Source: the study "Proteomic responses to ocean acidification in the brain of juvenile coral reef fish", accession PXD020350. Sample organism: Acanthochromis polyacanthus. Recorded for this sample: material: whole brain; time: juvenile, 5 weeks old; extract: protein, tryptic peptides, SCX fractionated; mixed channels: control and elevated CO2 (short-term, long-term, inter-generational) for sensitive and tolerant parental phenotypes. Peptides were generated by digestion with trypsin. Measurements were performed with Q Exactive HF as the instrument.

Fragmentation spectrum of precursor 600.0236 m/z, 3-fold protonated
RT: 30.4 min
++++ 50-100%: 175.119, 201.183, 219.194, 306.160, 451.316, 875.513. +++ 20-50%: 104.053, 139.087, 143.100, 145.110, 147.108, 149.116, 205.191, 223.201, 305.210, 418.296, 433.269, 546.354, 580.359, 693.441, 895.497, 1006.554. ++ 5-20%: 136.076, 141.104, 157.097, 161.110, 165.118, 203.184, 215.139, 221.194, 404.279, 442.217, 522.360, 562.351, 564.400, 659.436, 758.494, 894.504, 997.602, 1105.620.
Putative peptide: [iTRAQ8plex]-QLITDMVIEK[iTRAQ8plex]
Confidence: 99%
Next best: -
Modifications: an iTRAQ 8-plex tag on the N-terminus and an iTRAQ 8-plex tag on K10 | Calculated mass: 1797.0531 Da | Share of listed intensity explained: 39% | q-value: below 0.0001 | Source protein: Synapsin-1 (A0A3Q1EWT8) | Protein positions: 392-401 | Precursor neutral mass: 1797.049 Da | Residues whose order the peaks leave open: T4-D5
Labelled peaks: M immonium = 104.053, intact tag = 305.210, b1 = 433.269, y1 = 451.316, b2 = 546.354, y2-H2O = 562.351, y2 = 580.359, b3 = 659.436, y3 = 693.441, b5 = 875.513, b6 = 1006.554, b7 = 1105.620